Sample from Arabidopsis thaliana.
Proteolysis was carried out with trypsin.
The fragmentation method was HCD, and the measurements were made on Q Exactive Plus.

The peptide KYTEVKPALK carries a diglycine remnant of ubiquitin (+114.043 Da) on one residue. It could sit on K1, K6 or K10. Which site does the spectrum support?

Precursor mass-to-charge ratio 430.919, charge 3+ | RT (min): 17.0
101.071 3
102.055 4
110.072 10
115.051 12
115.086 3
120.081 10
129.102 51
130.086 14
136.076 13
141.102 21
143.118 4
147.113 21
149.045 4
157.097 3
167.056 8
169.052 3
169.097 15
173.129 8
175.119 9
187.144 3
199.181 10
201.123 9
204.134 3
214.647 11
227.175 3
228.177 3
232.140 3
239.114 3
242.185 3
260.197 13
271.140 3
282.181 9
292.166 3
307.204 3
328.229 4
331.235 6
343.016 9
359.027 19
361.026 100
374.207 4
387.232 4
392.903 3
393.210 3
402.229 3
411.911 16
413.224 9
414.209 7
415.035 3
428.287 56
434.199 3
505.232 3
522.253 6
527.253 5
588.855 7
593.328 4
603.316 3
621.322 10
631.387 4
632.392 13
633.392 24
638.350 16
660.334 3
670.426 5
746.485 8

K6 fits y_1 at 147.113, y_2 at 260.197 and y_4 at 428.287; the alternative, K10, fails to. Compatible with b_4 at 522.253, b_5 at 621.322 and y_5 at 670.426: K6. Not compatible: K1. Modification site K6, peptide KYTEVK[+114.0429]PALK.

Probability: 99%
Peak labels: 102.055 (imm E); 129.102 (y_1-H2O); 130.086 (y_1-NH3); 136.076 (imm Y); 147.113 (y_1); 214.647 (y_4 2+); 242.185 (y_2-H2O); 260.197 (y_2); 282.181 (int(PAL)); 292.166 (b_2); 331.235 (y_3); 393.210 (b_3); 428.287 (y_4); 505.232 (b_4-NH3); 522.253 (b_4); 593.328 (a_5); 603.316 (b_5-H2O); 621.322 (b_5); 670.426 (y_5)